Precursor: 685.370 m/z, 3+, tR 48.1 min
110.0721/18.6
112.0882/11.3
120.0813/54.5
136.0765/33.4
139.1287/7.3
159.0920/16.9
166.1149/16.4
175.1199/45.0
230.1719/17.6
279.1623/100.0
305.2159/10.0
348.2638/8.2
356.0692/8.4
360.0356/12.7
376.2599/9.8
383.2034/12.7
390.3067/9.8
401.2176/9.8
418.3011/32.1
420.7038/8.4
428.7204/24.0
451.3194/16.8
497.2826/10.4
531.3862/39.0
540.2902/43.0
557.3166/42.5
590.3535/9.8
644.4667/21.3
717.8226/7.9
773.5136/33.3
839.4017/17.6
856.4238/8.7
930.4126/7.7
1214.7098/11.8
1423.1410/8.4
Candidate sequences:
1. [+304.2071]-LLIEFYDSPDPERR - confident, 99%
Calculated mass: 2053.0805 Da
Bond coverage: 8 of 13
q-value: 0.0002
Source protein: 1-acyl-sn-glycerol-3-phosphate acyltransferase epsilon (Agpat5, Q9D1E8)
Location: 292-305
Species: Mus musculus
Observed mass: 2053.088 Da
Annotation: y4^2 279.1623 | Imm-F 120.0813 | y1 175.1199 | y4-NH3 540.2902 | y4 557.3166 | b2 531.3862 | Imm-Y 136.0765 | b4 773.5136 | b1 418.3011 | y7^2 428.7204 | b3 644.4667 | y7-NH3 839.4017 | y2^2 166.1149 | internal-PER 383.2034 | Imm-R-NH3 112.0882 | tag ion 305.2159 | a1 390.3067 | y7 856.4238

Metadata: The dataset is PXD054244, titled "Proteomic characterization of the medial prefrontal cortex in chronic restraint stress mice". The sample was obtained from Mus musculus. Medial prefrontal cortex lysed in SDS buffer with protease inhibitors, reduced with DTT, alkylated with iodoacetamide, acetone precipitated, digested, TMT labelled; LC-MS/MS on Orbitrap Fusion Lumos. Conditions of this sample: material: medial prefrontal cortex. The protease used was trypsin. Which instrument? Orbitrap Fusion Lumos.